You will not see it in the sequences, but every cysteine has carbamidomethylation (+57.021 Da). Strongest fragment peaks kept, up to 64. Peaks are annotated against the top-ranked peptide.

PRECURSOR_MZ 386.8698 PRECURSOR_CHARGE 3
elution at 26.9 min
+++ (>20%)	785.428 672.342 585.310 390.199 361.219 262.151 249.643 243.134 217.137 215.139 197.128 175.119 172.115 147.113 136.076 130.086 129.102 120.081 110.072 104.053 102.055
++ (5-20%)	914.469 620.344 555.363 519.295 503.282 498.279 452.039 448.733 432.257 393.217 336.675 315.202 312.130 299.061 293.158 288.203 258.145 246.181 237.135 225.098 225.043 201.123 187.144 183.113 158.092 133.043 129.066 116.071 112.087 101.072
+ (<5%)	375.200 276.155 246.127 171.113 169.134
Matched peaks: 175.119 -> y1 +R; 262.151 -> y2 +S; 361.219 -> y3 +V; 498.279 -> y4 +H; 249.643 -> y4^2; 585.310 -> y5 +S; 293.158 -> y5^2; 672.342 -> y6 +S; 336.675 -> y6^2; 785.428 -> y7 +L; 393.217 -> y7^2; 914.469 -> y8 +E; 158.092 -> y1-17; 448.733 -> y8-18^2; 217.137 -> a2; 183.113 -> int(LS-18); 201.123 -> int(LS); 215.139 -> int(LE-28); 225.098 -> int(SH); 237.135 -> int(HV); 243.134 -> int(LE); 312.130 -> int(SSH); 102.055 -> imm. E; 104.053 -> imm. M; 110.072 -> imm. H; 112.087 -> imm. R-17
Peptide candidates:
- MLELSSHVSR (prob. 0.99)
Mass error: +1.1 ppm | Matched intensity: 62% | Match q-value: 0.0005 | Source protein: Alpha-2-macroglobulin (A2M, F6QAD8) | Location: 1393-1402 | Precursor neutral mass: 1157.588 Da

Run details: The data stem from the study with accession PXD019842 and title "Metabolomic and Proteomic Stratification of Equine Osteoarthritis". Sample: Equus caballus. Conditions of this sample: material: synovial fluid; extract: native (no depletion). Peptides were produced with trypsin as the protease. Acquisition was done on Q Exactive.